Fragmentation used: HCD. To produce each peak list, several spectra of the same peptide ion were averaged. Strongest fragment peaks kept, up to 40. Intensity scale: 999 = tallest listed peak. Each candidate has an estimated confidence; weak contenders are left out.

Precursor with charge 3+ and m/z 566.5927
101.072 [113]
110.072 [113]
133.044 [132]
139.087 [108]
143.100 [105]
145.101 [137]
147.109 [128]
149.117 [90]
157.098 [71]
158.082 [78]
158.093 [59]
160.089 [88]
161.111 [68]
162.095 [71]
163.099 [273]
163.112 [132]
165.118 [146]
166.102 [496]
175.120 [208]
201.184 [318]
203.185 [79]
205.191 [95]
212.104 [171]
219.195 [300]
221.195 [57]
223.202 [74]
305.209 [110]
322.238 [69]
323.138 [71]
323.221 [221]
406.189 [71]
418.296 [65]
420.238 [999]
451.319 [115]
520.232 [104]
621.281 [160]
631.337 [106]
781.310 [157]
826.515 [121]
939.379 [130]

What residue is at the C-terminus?
R, arginine.

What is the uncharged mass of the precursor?
Neutral mass: 1696.756 Da; formula: (m/z − 1.00728) × 3.

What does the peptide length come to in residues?
12 residues long.

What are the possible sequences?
{"[iTRAQ8plex]-DPNQGTC[Carbamidomethyl]TNAC[Carbamidomethyl]R": "almost certain, 99%"}

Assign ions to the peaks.
b(1) = 420.238; y(1) = 175.120; y(5) = 621.281; y(6) = 781.310; imm. C(cam) = 133.044; y(8) = 939.379; imm. Q = 101.072; tag ion = 305.209; b(3) = 631.337; y(4) = 520.232; y(3) = 406.189; y(1)-NH3 = 158.093

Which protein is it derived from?
tRNA hydroxylation protein P (trhP, P76403), residues 187 to 198.

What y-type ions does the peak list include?
y1, y3, y4, y5, y6 and y8.

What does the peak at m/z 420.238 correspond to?
At m/z 420.238: b(1), corresponding to the first residue (D), charge 1+.

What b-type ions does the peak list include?
b1 and b3.